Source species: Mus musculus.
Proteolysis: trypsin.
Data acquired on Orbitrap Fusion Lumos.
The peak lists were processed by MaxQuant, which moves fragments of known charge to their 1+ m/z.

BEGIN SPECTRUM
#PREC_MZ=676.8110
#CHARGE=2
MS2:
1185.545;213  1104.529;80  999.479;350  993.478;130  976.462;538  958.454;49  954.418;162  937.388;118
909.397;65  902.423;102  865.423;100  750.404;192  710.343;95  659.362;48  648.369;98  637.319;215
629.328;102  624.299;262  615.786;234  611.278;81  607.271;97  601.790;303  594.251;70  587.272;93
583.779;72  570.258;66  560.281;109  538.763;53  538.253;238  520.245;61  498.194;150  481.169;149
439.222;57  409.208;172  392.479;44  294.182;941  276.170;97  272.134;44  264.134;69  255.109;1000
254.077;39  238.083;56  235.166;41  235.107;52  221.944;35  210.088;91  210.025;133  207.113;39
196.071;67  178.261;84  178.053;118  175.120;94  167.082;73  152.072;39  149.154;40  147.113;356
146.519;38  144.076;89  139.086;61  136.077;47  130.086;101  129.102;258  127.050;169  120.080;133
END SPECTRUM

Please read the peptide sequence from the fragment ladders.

The precursor m/z of 676.8110 at charge 2+ translates to a neutral mass of 1351.607 Da.

The y ions, taken from the C-terminus, build up from water plus a proton (19.018):
y1 147.113: +128.095 = K
y2 294.182: +147.069 = F
y3 409.208: +115.026 = D
y4 538.253: +129.045 = E
y5 637.319: +99.066 = V
y6 750.404: +113.085 = L/I
y7 865.423: +115.019 = D
y8 993.478: +128.055 = Q
Gap between the last y ion and the whole peptide (MH+): 359.14 = residues left unassigned

The steps fix [359.14]QDLVEDFK, where a mass stands for residues that they leave open. Leu and Ile weigh the same, so both are written L.

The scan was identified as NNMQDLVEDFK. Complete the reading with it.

Gap 359.14 -> NNM (359.126)
The peptide's calculated mass is 1351.608 Da.

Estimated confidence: 99%
Ion assignments:
  147.113 y1+ +K
  294.182 y2+ +F
  409.208 y3+ +D
  538.253 y4+ +E
  637.319 y5+ +V
  750.404 y6+ +L
  865.423 y7+ +D
  993.478 y8+ +Q
  129.102 y1-H2O+
  130.086 y1-NH3+
  276.170 y2-H2O+
  520.245 y4-H2O+
  976.462 y8-NH3+
  611.278 y10-NH3++
  120.080 Imm-F